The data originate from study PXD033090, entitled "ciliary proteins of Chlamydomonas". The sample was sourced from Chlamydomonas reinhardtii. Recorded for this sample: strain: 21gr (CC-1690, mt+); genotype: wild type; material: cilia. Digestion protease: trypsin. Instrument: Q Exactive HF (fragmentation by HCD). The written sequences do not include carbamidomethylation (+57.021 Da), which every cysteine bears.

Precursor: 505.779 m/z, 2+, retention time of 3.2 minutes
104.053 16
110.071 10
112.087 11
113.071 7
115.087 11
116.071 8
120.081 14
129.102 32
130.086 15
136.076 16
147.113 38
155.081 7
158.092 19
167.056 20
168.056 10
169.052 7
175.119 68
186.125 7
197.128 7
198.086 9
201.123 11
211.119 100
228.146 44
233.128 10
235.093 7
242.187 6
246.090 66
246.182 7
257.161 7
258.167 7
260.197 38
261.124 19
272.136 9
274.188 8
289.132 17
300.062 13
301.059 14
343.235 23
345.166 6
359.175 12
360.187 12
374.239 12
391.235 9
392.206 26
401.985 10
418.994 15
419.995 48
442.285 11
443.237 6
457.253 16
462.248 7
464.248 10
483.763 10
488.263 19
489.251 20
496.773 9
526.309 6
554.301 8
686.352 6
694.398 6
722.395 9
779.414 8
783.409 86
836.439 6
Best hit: ARPGTAPAGGR (confidence 99%)
Molecular formula: C41H71N17O13 | Calculated mass: 1009.5417 Da | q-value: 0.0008 | Protein: EF-hand domain-containing protein (CHLRE_05g242200v5, A0A2K3DSF6) | Organism: Chlamydomonas reinhardtii | Stretches of unproven order: A1-R2, G4-A6, P7-A8
Matched peaks:
104.053 16 ?
110.071 10 ?
112.087 11 imm. R-NH3
113.071 7 ?
115.087 11 ?
116.071 8 ?
120.081 14 ?
129.102 32 ?
130.086 15 ?
136.076 16 ?
147.113 38 ?
155.081 7 ?
158.092 19 y1-NH3
167.056 20 ?
168.056 10 ?
169.052 7 ?
175.119 68 y1
186.125 7 ?
197.128 7 ?
198.086 9 ?
201.123 11 ?
211.119 100 b2-NH3
228.146 44 b2
233.128 10 b5-H2O++
235.093 7 ?
242.187 6 ?
246.090 66 ?
246.182 7 ?
257.161 7 ?
258.167 7 ?
260.197 38 ?
261.124 19 ?
272.136 9 y3-NH3
274.188 8 ?
289.132 17 ?
300.062 13 ?
301.059 14 ?
343.235 23 ?
345.166 6 ?
359.175 12 ?
360.187 12 ?
374.239 12 ?
391.235 9 ?
392.206 26 y9++
401.985 10 ?
418.994 15 ?
419.995 48 ?
442.285 11 ?
443.237 6 ?
457.253 16 y5
462.248 7 ?
464.248 10 ?
483.763 10 ?
488.263 19 ?
489.251 20 ?
496.773 9 precursor-H2O++
526.309 6 a6
554.301 8 b6
686.352 6 y8
694.398 6 a8
722.395 9 b8
779.414 8 b9
783.409 86 y9
836.439 6 b10